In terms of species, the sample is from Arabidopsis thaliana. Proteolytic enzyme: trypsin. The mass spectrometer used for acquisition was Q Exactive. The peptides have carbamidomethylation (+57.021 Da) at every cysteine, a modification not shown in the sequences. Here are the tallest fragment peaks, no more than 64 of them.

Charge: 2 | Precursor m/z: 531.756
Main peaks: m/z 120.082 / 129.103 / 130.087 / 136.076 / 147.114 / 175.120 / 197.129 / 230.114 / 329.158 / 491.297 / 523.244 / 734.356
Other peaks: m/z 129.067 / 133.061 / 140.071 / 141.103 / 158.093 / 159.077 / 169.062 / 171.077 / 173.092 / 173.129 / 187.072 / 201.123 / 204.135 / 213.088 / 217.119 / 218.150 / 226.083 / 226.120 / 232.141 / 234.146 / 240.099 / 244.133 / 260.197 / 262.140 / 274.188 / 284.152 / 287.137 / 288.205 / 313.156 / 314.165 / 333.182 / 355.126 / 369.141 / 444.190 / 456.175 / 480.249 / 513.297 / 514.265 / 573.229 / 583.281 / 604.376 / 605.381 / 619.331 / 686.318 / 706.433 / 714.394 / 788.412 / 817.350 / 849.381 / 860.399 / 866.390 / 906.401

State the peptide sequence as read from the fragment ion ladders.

The neutral mass calculated from the precursor m/z 531.756 and charge 2+ is 1061.497 Da.

Stepping through the y ions from the C-terminus, beginning from water plus a proton (19.018):
y1 175.120: +156.102 = R
y? 619.331: +444.211 = an unread stretch
y? 734.356: +115.025 = D
y? 849.381: +115.025 = possibly D
y? 906.401: +57.020 = G
Spacing between the final y ion and MH+: 156.10 = R

b ions read from the N-terminal end; the starting point is a proton (1.007):
b? 329.158: +328.151 = an unread stretch
b? 444.190: +115.032 = D
b? 573.229: +129.039 = E
b? 686.318: +113.089 = L/I
b? 817.350: +131.032 = M
Subtract the last b ion from the whole peptide (MH+, less water): 227.14 = a gap consistent with A + R, or K + V, or L/I + N, or Q + V

b 817.350 plus y 175.120 differs from the neutral mass plus two protons by 71.04 = A

Combined: RG<115.025>DELMAR. These steps give only the mass of each gap. L = Leu or Ile.

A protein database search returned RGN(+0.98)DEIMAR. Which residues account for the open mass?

115.025 Da is N(+0.98), whose residues add up to 115.027.
Total: 1061.492 Da calculated, 1061.497 Da from the precursor.

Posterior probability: 0.99
Peak assignments: 175.120 = y1 | 619.331 = y5 | 734.356 = y6 | 849.381 = y7 | 906.401 = y8 | 329.158 = b3 | 444.190 = b4 | 573.229 = b5 | 686.318 = b6 | 817.350 = b7 | 158.093 = y1-17 | 523.244 = parent-17^2